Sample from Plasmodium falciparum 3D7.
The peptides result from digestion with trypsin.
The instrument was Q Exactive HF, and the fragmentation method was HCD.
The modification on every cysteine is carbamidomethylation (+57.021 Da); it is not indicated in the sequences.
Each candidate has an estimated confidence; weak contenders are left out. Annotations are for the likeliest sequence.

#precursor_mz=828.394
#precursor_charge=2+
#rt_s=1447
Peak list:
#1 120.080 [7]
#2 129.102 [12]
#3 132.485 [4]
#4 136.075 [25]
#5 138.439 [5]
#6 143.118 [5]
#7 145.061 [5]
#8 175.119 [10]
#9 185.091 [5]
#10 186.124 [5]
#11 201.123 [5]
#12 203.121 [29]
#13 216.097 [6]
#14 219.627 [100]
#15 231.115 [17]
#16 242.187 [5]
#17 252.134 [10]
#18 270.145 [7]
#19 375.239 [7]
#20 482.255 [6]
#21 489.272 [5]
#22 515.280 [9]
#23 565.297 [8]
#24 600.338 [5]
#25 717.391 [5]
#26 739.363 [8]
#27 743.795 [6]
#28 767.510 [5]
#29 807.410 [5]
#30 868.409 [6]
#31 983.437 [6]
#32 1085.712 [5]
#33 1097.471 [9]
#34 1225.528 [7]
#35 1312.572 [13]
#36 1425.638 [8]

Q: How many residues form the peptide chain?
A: Residues: 14.

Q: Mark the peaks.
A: 175.12 (y(1)), 375.24 (y(3)), 489.27 (y(4)), 739.36 (y(6)), 868.41 (y(7)), 983.44 (y(8)), 1097.47 (y(9)), 1225.53 (y(10)), 1312.57 (y(11)), 1425.64 (y(12)), 231.12 (b(2)), 203.12 (a(2)), 136.08 (imm. Y)

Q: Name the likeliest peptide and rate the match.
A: MVLSQNDEYSNSIR (prob. 90%)

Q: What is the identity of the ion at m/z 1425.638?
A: The m/z 1425.638 peak is y(12), meaning the last 12 residues (LSQNDEYSNSIR), charge 1+.